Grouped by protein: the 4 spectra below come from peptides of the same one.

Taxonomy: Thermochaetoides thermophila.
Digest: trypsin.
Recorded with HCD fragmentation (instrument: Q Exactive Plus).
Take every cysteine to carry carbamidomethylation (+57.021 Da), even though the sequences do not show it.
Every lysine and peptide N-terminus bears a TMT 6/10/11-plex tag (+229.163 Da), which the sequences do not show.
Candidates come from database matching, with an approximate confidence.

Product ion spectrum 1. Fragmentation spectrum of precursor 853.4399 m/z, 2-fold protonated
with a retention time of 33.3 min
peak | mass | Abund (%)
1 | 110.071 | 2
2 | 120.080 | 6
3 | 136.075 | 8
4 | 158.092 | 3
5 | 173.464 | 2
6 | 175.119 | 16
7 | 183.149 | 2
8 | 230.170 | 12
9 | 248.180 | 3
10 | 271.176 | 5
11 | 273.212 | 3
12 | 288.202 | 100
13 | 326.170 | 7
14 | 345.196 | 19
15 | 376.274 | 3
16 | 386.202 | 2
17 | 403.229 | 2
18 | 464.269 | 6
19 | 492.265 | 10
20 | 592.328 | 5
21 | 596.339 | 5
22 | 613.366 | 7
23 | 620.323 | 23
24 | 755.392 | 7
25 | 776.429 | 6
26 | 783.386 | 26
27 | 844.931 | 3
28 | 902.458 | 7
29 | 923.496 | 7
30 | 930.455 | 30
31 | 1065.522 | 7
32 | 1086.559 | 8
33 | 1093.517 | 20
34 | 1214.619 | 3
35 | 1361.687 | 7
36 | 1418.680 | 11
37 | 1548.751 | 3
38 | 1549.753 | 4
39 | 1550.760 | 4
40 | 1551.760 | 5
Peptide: DFQYFYPLDLR
Assignment confidence: 99%
Next best: n/a
Ions assigned: 288.202 -> y2, 930.455 -> b5, 783.386 -> b4, 620.323 -> b3, 1093.517 -> b6, 345.196 -> b1, 175.119 -> y1, 230.170 -> whole tag, 1418.680 -> b9, 492.265 -> b2, 136.075 -> Imm-Y, 1086.559 -> y8, 326.170 -> int PLD, 613.366 -> y5, 923.496 -> y7, 755.392 -> a4, 1065.522 -> a6, 1361.687 -> y10, 902.458 -> a5, 464.269 -> a2, 776.429 -> y6, 120.080 -> Imm-F, 592.328 -> a3, 596.339 -> y5-NH3, 271.176 -> y2-NH3, 1214.619 -> y9, 844.931 -> precursor-NH3²⁺, 158.092 -> y1-NH3, 403.229 -> y3, 386.202 -> y3-NH3

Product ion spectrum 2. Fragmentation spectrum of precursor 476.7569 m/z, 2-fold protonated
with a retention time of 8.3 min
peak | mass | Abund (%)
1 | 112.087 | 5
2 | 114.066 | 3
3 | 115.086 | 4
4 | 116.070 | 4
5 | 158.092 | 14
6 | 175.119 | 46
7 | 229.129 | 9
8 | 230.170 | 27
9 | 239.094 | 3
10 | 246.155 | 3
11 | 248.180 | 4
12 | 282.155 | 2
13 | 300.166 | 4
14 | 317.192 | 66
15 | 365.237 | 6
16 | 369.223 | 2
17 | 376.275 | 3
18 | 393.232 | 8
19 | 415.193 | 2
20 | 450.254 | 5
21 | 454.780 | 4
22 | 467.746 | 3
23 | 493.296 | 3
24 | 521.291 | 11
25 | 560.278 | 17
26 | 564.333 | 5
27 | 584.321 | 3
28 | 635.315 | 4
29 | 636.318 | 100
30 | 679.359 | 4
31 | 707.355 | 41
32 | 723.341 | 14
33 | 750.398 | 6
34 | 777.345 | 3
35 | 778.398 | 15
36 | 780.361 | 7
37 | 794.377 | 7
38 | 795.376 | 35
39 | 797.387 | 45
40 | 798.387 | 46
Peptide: YGADAAR
Assignment confidence: 99%
Next best: n/a
Ions assigned: 636.318 -> b4, 317.192 -> y3, 175.119 -> y1, 707.355 -> b5, 230.170 -> whole tag, 560.278 -> y6, 778.398 -> b6, 158.092 -> y1-NH3, 521.291 -> b3, 229.129 -> y2-NH3, 393.232 -> b1, 750.398 -> a6, 365.237 -> a1, 450.254 -> b2, 112.087 -> Imm-R-NH3, 679.359 -> a5, 300.166 -> y3-NH3, 467.746 -> precursor-H2O²⁺, 493.296 -> a3, 246.155 -> y2, 415.193 -> y4-NH3

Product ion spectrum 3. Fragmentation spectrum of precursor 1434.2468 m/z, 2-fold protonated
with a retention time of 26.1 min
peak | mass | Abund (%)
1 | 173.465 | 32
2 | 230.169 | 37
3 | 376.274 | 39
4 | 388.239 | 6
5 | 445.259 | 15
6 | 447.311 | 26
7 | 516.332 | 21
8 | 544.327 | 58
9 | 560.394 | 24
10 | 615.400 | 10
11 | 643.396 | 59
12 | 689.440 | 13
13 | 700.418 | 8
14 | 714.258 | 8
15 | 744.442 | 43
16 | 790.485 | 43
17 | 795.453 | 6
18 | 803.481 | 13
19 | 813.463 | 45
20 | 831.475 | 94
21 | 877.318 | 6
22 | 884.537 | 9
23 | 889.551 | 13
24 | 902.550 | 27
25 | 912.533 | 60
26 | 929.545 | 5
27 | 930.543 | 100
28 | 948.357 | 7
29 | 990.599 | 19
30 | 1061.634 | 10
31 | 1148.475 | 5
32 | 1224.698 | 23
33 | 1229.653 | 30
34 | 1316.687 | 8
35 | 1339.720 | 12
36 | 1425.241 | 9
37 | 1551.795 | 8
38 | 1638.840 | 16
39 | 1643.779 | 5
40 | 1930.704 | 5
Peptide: GTGVVTSVPSDSPDDYATVTELAK
Assignment confidence: 99%
Next best: n/a
Ions assigned: 930.543 -> b8, 831.475 -> b7, 912.533 -> b8-H2O, 643.396 -> b5, 544.327 -> b4, 813.463 -> b7-H2O, 744.442 -> b6, 790.485 -> y5, 376.274 -> y1, 230.169 -> whole tag, 1229.653 -> b11, 902.550 -> a8, 447.311 -> y2, 560.394 -> y3, 1224.698 -> y9, 516.332 -> a4, 990.599 -> y7, 1638.840 -> y13, 445.259 -> b3, 889.551 -> y6, 803.481 -> a7, 689.440 -> y4, 1339.720 -> y10, 615.400 -> a5, 1061.634 -> y8, 1425.241 -> precursor-H2O²⁺, 1551.795 -> y12, 1316.687 -> b12, 388.239 -> b2, 1643.779 -> b15

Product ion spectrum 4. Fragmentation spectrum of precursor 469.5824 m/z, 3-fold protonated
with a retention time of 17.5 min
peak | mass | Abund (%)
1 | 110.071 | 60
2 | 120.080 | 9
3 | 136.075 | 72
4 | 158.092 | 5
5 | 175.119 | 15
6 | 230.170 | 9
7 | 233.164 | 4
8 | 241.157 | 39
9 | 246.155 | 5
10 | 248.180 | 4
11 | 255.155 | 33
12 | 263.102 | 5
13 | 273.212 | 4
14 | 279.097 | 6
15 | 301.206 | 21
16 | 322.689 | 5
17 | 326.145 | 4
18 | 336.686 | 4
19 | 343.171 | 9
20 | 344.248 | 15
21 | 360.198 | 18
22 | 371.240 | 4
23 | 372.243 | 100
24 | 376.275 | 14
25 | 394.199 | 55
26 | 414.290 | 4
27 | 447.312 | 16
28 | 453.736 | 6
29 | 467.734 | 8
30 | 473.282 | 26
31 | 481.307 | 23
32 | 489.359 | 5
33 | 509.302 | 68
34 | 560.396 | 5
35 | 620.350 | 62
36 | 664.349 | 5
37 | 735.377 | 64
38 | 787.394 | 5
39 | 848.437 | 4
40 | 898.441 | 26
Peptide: AAHYDFLNAR
Assignment confidence: 99%
Next best: n/a
Ions assigned: 372.243 -> b2, 136.075 -> Imm-Y, 509.302 -> b3, 735.377 -> y6, 620.350 -> y5, 110.071 -> Imm-H, 394.199 -> b5²⁺, 255.155 -> b3²⁺, 473.282 -> y4, 898.441 -> y7, 481.307 -> a3, 301.206 -> b1, 360.198 -> y3, 175.119 -> y1, 344.248 -> a2, 230.170 -> whole tag, 343.171 -> y3-NH3, 120.080 -> Imm-F, 467.734 -> b6²⁺, 279.097 -> int YD, 158.092 -> y1-NH3, 246.155 -> y2, 263.102 -> int DF, 787.394 -> b5, 336.686 -> b4²⁺, 273.212 -> a1

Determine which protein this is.
leucine--tRNA ligase (CTHT_0015400, G0S1Z5, Chaetomium thermophilum).

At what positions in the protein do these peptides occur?
GTGVVTSVPSDSPDDYATVTELAK (421-444), DFQYFYPLDLR (700-710), YGADAAR (771-777), AAHYDFLNAR (859-868).

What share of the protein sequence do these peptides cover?
52 of 1121 amino acid residues (5%).